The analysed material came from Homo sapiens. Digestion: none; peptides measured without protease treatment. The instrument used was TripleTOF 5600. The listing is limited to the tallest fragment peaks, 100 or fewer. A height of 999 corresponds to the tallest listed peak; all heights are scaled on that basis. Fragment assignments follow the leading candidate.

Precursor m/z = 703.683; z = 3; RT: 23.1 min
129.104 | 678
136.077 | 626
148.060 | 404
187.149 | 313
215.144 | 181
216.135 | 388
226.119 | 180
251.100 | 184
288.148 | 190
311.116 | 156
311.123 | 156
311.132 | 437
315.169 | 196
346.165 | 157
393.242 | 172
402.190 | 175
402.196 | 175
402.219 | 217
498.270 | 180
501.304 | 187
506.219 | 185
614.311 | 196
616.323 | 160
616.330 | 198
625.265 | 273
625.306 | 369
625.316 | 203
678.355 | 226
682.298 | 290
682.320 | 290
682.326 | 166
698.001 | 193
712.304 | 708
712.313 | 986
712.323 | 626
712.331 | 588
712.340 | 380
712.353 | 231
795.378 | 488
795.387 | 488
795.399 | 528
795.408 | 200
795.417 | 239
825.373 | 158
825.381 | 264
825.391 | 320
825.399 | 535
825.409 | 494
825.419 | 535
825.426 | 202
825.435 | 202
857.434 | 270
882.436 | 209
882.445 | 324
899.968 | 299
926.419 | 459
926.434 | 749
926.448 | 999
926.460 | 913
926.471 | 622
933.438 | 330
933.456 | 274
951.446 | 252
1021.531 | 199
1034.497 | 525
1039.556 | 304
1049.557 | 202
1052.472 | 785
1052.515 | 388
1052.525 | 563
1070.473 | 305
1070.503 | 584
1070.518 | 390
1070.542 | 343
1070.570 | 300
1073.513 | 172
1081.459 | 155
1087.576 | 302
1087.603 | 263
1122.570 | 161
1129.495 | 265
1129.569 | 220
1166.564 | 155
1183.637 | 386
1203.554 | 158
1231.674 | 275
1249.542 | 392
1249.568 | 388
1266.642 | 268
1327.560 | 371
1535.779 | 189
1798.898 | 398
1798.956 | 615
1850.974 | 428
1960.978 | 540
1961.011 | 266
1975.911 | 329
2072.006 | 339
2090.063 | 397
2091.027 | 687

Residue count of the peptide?
Residue count: 19.

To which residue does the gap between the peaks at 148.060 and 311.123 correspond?
Observed 163.063, residue mass 163.063, matched to tyrosine (Y).

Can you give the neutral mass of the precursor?
Applying (m/z − 1.00728) × 3 yields 2108.027 Da.

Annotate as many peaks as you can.
y1 148.060
y2 311.123
y6 712.313
y7 825.399
y8 926.448
y11^2 614.311
y17^2 933.456
b6 682.298
b7 795.387
b8 882.436
b10 1070.503
b17 1798.898
b17^2 899.968
y9-H2O 1021.531
y10-H2O 1122.570
b2-H2O 226.119
b9-H2O 951.446
b10-H2O 1052.472
b11-NH3 1166.564
b12-H2O 1266.642
a2 216.135
parent-NH3^3 698.001
int KAD 315.169
int SKAD 402.196
imm Y 136.077

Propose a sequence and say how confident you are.
KDSTYSLSSTLTLSKADYE
ID confidence: 0.99

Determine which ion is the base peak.
The peak at m/z 926.448 is the ion y8, which here means the last 8 residues (TLSKADYE), charge 1+.

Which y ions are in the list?
y1, y2, y6, y7, y8, y11 and y17.

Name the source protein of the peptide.
Immunoglobulin kappa constant (IGKC, P01834), residues 62 to 80; number of other genes with the same peptide: 1.

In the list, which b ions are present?
b6, b7, b8, b10 and b17.